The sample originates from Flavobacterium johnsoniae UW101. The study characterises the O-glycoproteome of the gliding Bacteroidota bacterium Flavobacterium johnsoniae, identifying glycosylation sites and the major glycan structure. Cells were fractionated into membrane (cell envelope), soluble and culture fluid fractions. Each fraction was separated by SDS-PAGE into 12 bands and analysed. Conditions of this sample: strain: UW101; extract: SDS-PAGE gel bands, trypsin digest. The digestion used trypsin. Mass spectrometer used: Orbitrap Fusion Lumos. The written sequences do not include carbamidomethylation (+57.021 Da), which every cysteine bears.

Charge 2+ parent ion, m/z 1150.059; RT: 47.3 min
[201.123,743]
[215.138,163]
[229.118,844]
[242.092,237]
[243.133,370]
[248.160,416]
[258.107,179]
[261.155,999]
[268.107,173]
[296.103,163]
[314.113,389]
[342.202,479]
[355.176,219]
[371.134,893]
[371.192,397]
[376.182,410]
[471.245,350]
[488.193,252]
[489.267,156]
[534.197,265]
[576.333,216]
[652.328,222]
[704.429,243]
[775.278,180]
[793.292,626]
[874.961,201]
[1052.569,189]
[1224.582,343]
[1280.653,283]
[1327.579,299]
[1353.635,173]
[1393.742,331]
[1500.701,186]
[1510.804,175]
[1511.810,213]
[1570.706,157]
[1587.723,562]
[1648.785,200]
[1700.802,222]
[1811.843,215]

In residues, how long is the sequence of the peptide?
Its length is 19 residues.

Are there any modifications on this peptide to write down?
No, none.

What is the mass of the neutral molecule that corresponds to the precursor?
The m/z less the proton mass (1.00728), all multiplied by 2, is 2298.103 Da.

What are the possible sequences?
DILEQISFEARESEYIDNK [very high, 99%]

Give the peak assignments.
* 261.16 = y2
* 229.12 = b2
* 201.12 = a2
* 1587.72 = y13
* 342.20 = b3
* 376.18 = y3
* 371.19 = int LEQ
* 243.13 = int LE
* 471.25 = b4
* 1224.58 = y10
* 652.33 = y5
* 1700.80 = y14
* 1811.84 = y15-NH3
* 1500.70 = y12
* 258.11 = int EQ
* 1353.64 = y11
* 215.14 = int LE-CO
* 1570.71 = y13-NH3
* 489.27 = y4

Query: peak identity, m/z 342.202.
The ion at m/z 342.202 is b3, corresponding to the first 3 residues (DIL), charge 1+.

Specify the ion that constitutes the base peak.
m/z 261.155 is labelled y2, which refers to the last 2 residues (NK), charge 1+.